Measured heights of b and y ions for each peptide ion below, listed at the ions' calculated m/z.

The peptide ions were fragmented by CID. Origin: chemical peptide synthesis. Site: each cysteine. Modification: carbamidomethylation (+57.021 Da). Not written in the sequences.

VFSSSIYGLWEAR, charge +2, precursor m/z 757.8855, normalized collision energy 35
* 246.156	5 = y2
* 247.144	4 = b2
* 334.176	4 = b3
* 375.199	19 = y3
* 421.208	2 = b4
* 508.240	3 = b5
* 561.278	49 = y4
* 621.324	17 = b6
* 674.362	12 = y5
* 708.351	4 = y12²⁺
* 731.383	75 = y6
* 784.388	9 = b7
* 841.409	3 = b8
* 894.447	100 = y7
* 954.493	16 = b9
* 1007.531	21 = y8
* 1094.563	12 = y9
* 1140.572	10 = b10
* 1181.595	8 = y10
* 1268.627	25 = y11
* 1269.615	20 = b11
* 1340.652	3 = b12

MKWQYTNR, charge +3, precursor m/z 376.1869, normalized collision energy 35
* 130.575	2 = b2²⁺
* 175.119	1 = y1
* 260.143	2 = b2
* 277.140	3 = y4²⁺
* 287.644	2 = b4²⁺
* 289.162	6 = y2
* 369.176	3 = b5²⁺
* 390.210	18 = y3
* 434.209	12 = y6²⁺
* 498.257	100 = y7²⁺
* 553.273	9 = y4
* 574.281	1 = b4

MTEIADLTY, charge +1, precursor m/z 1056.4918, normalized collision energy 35
* 362.138	2 = b3
* 475.222	5 = b4
* 546.259	8 = b5
* 582.277	5 = y5
* 661.286	29 = b6
* 695.361	6 = y6
* 774.370	83 = b7
* 824.404	3 = y7
* 875.418	100 = b8

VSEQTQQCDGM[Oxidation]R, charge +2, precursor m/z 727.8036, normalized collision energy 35
* 316.150	3 = b3
* 322.154	8 = y2
* 379.176	35 = y3
* 444.209	14 = b4
* 455.679	4 = y7²⁺
* 494.203	100 = y4
* 506.203	7 = y8²⁺
* 545.257	14 = b5
* 570.232	30 = y9²⁺
* 634.753	33 = y10²⁺
* 654.233	94 = y5
* 673.315	34 = b6
* 678.269	37 = y11²⁺
* 782.292	92 = y6
* 801.374	33 = b7
* 910.351	48 = y7
* 961.404	37 = b8
* 1011.398	77 = y8
* 1076.431	27 = b9
* 1133.453	5 = b10
* 1139.457	12 = y9
* 1268.499	3 = y10
* 1280.488	11 = b11
* 1355.531	1 = y11

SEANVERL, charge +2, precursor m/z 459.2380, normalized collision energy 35
* 217.082	49 = b2
* 288.119	34 = b3
* 351.201	6 = y6²⁺
* 393.691	26 = b7²⁺
* 402.162	12 = b4
* 415.722	8 = y7²⁺
* 417.246	58 = y3
* 501.230	22 = b5
* 516.314	21 = y4
* 630.357	34 = y5
* 701.394	100 = y6
* 786.374	7 = b7

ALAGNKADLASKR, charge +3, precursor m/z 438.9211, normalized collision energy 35
* 185.128	9 = b2
* 231.145	1 = y4²⁺
* 256.166	1 = b3
* 287.687	19 = y5²⁺
* 371.198	2 = b8²⁺
* 380.719	2 = y7²⁺
* 390.246	6 = y3
* 427.230	3 = b5
* 461.283	4 = y4
* 501.788	1 = y9²⁺
* 530.299	15 = y10²⁺
* 565.817	100 = y11²⁺
* 574.367	2 = y5
* 622.359	2 = y12²⁺
* 741.389	8 = b8
* 760.431	1 = y7

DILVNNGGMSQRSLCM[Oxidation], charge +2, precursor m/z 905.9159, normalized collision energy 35
* 326.084	53 = y2
* 342.202	28 = b3
* 439.168	13 = y3
* 441.271	26 = b4
* 514.720	1 = y8²⁺
* 526.200	20 = y4
* 555.314	9 = b5
* 571.741	2 = y10²⁺
* 628.763	9 = y11²⁺
* 643.320	5 = b12²⁺
* 669.357	36 = b6
* 682.301	73 = y5
* 685.784	27 = y12²⁺
* 686.836	3 = b13²⁺
* 726.378	35 = b7
* 735.318	87 = y13²⁺
* 743.378	8 = b14²⁺
* 783.400	43 = b8
* 791.860	85 = y14²⁺
* 810.360	34 = y6
* 823.393	79 = b15²⁺
* 848.402	34 = y15²⁺
* 897.392	87 = y7
* 914.440	5 = b9
* 1001.472	9 = b10
* 1028.432	25 = y8
* 1085.454	29 = y9
* 1129.531	15 = b11
* 1142.475	66 = y10
* 1256.518	43 = y11
* 1285.632	37 = b12
* 1370.561	100 = y12
* 1372.664	21 = b13
* 1469.629	25 = y13
* 1485.748	95 = b14
* 1582.714	3 = y14
* 1645.778	6 = b15

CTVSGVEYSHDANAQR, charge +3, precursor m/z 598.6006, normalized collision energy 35
* 262.086	7 = b2
* 361.154	5 = b3
* 374.215	1 = y3
* 406.194	3 = y7²⁺
* 448.186	4 = b4
* 449.710	2 = y8²⁺
* 488.258	4 = y4
* 505.208	1 = b5
* 531.242	9 = y9²⁺
* 559.295	5 = y5
* 560.740	2 = b10²⁺
* 618.253	1 = b11²⁺
* 645.297	7 = y11²⁺
* 674.322	41 = y6
* 717.324	99 = y13²⁺
* 733.319	1 = b7
* 766.858	100 = y14²⁺
* 811.381	3 = y7
* 817.382	9 = y15²⁺
* 898.413	2 = y8

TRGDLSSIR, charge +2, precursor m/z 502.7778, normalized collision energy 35
* 175.119	22 = y1
* 258.156	10 = b2
* 288.203	6 = y2
* 315.178	1 = b3
* 359.180	2 = b7²⁺
* 374.203	1 = y7²⁺
* 375.235	5 = y3
* 430.204	90 = b4
* 452.254	7 = y8²⁺
* 462.267	15 = y4
* 543.289	7 = b5
* 575.351	100 = y5
* 630.321	7 = b6
* 690.378	7 = y6
* 717.353	19 = b7
* 747.400	55 = y7
* 830.437	26 = b8

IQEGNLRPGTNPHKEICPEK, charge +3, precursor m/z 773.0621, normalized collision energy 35
* 242.150	4 = b2
* 323.665	2 = y5²⁺
* 371.193	5 = b3
* 373.208	15 = y3
* 428.214	2 = b4
* 452.234	4 = y7²⁺
* 454.751	1 = b8²⁺
* 483.262	2 = b9²⁺
* 520.763	5 = y8²⁺
* 533.239	9 = y4
* 542.257	2 = b5
* 569.290	12 = y9²⁺
* 590.807	2 = b11²⁺
* 626.311	9 = y10²⁺
* 639.333	3 = b12²⁺
* 646.323	9 = y5
* 655.341	5 = b6
* 676.835	6 = y11²⁺
* 705.346	2 = y12²⁺
* 707.863	7 = b13²⁺
* 753.872	56 = y13²⁺
* 811.442	12 = b7
* 831.923	6 = y14²⁺
* 836.432	6 = b15²⁺
* 888.465	5 = y15²⁺
* 892.974	8 = b16²⁺
* 903.460	19 = y7
* 908.495	4 = b8
* 945.486	6 = y16²⁺
* 965.516	12 = b9
* 972.989	24 = b17²⁺
* 973.997	33 = y17²⁺
* 1021.515	5 = b18²⁺
* 1038.518	100 = y18²⁺
* 1040.519	7 = y8
* 1066.564	3 = b10
* 1086.037	15 = b19²⁺
* 1102.547	5 = y19²⁺
* 1137.572	5 = y9
* 1180.607	16 = b11
* 1414.719	3 = b13

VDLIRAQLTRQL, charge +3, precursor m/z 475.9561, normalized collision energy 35
* 215.103	15 = b2
* 328.187	5 = b3
* 398.737	5 = b7²⁺
* 416.262	1 = y3
* 441.271	3 = b4
* 455.279	3 = b8²⁺
* 493.299	26 = y8²⁺
* 517.309	6 = y4
* 549.841	31 = y9²⁺
* 597.372	6 = b5
* 606.383	100 = y10²⁺
* 630.393	5 = y5
* 647.883	3 = b11²⁺
* 663.896	38 = y11²⁺
* 668.409	1 = b6
* 796.468	1 = b7

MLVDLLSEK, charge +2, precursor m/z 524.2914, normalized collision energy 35
* 245.132	26 = b2
* 344.200	7 = b3
* 363.187	12 = y3
* 402.229	1 = y7²⁺
* 459.227	4 = b4
* 476.271	6 = y4
* 572.311	4 = b5
* 589.356	5 = y5
* 685.395	7 = b6
* 704.383	27 = y6
* 803.451	100 = y7
* 916.535	12 = y8

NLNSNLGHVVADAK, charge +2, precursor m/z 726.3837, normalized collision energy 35
* 218.150	21 = y2
* 228.134	6 = b2
* 333.177	9 = y3
* 342.177	4 = b3
* 404.214	23 = y4
* 429.209	7 = b4
* 455.261	1 = y9²⁺
* 503.282	31 = y5
* 512.283	3 = y10²⁺
* 524.780	4 = b10²⁺
* 543.252	4 = b5
* 555.799	7 = y11²⁺
* 602.351	23 = y6
* 612.820	77 = y12²⁺
* 617.812	5 = b12²⁺
* 653.331	2 = b13²⁺
* 656.336	20 = b6
* 669.362	20 = y13²⁺
* 713.358	2 = b7
* 739.410	17 = y7
* 796.431	87 = y8
* 850.417	15 = b8
* 909.515	30 = y9
* 949.485	32 = b9
* 1023.558	26 = y10
* 1048.553	42 = b10
* 1110.590	41 = y11
* 1119.591	20 = b11
* 1224.633	36 = y12
* 1234.617	100 = b12
* 1305.655	17 = b13